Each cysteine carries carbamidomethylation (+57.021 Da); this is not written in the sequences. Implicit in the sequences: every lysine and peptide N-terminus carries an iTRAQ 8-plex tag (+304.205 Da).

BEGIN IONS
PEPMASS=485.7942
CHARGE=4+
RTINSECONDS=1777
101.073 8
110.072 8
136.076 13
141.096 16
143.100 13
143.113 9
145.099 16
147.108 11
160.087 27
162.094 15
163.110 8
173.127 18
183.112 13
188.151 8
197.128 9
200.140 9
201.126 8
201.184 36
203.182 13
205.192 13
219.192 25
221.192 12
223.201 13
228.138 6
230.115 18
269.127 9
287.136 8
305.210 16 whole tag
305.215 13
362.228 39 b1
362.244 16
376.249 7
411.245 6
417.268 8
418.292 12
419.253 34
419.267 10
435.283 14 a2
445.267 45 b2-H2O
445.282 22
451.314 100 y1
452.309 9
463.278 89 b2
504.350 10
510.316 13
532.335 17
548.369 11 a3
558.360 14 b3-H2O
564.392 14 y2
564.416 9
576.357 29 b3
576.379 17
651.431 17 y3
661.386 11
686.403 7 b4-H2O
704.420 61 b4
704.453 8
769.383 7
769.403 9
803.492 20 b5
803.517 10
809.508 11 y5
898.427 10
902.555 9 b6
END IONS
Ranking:
#1 GTIQVVTQGTSLK: near certain, 99%
Modified residues: only the fixed ones | Elemental formula: C71[13C]14H150N22[15N]2O26 | Calculated mass: 1939.1563 Da | Mass error: -4.5 ppm

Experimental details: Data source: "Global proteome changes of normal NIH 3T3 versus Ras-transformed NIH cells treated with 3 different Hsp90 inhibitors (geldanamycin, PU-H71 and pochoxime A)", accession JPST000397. Species: Mus musculus. Experimental condition: material: cultured fibroblast cells; time: 24 h treatment; medium: DMEM with 10% fetal bovine serum; mixed in run: normal NIH-3T3 and Ras-transformed NIH-3T3 cells treated with vehicle (DMSO), geldanamycin, PU-H71 or pochoxime A. The proteins underwent trypsin digestion. MS used: TripleTOF 5600.